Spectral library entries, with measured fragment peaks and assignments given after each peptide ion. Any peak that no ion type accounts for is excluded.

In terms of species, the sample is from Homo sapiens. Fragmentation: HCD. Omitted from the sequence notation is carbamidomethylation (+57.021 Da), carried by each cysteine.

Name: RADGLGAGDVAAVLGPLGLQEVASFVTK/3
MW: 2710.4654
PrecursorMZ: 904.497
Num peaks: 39
147.113 7 y1
155.082 6 int GP
183.150 15 int PL-CO
211.145 6 int PL
248.162 24 y2
268.166 18 int LGP
299.171 5 int GLQ
343.172 9 b3
347.230 6 y3
407.199 6 b9(2+)
456.730 31 b10(2+)
492.249 97 b11(2+)
494.297 6 y4
527.768 68 b12(2+)
577.303 28 b13(2+)
581.334 19 y5
652.367 28 y6
653.355 5 b15-H2O(2+)
662.354 6 b15(2+)
686.382 6 y13-NH3(2+)
694.894 58 y13(2+)
698.360 6 b8
723.408 24 y14(2+)
751.439 18 y7
813.381 46 b9
880.482 21 y8
912.461 38 b10
983.494 26 b11
1008.542 31 y9
1026.529 6 a12
1054.527 100 b12
1121.630 9 y10
1153.598 65 b13
1178.637 53 y11
1266.683 47 b14
1323.706 60 b15
1388.764 61 y13
1445.810 66 y14
1558.886 17 y15
Probability: 0.99

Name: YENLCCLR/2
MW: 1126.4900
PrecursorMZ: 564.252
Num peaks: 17
175.119 12 y1
244.092 2 int EN
265.118 54 a2
288.203 4 y2
293.113 26 b2
388.162 4 int NLC
407.156 12 b3
431.203 3 y3-NH3
448.233 16 y3
591.240 4 y4-NH3
608.263 50 y4
721.348 28 y5
818.363 11 y6-NH3
835.390 100 y6
946.421 7 y7-H2O
947.408 12 y7-NH3
964.433 27 y7
Probability: 0.99